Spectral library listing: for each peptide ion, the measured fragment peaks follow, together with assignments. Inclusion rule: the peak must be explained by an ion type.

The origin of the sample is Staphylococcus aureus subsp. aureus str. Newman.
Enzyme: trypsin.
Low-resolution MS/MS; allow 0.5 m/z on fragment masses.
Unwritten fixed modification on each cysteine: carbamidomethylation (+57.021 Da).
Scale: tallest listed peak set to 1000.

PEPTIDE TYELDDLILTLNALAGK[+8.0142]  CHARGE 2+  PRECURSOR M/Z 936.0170
m=581.4;h=290 [y6]
m=694.5;h=381 [y7]
m=719.5;h=108 [b6-H2O]
m=795.6;h=789 [y8]
m=832.5;h=160 [b7-H2O]
m=850.5;h=212 [b7]
m=908.7;h=1000 [y9]
m=963.5;h=284 [b8]
m=1021.8;h=654 [y10]
m=1076.7;h=282 [b9]
m=1272.7;h=200 [b11-H2O]
m=1364.9;h=139 [y13]
m=1475.8;h=102 [b13]
m=1570.9;h=77 [b14-H2O]
m=1589.1;h=119 [b14 or y15-H2O]
m=1607.0;h=100 [y15]
m=1660.0;h=115 [b15]
Confidence in the match: secure

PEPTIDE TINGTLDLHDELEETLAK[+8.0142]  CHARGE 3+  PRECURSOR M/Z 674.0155
m=711.0;h=24 [y12(2+)]
m=767.5;h=44 [y13(2+)]
m=846.5;h=119 [y15(2+)]
m=894.4;h=139 [y16-H2O(2+)]
m=903.5;h=1000 [y16(2+)]
Confidence in the match: secure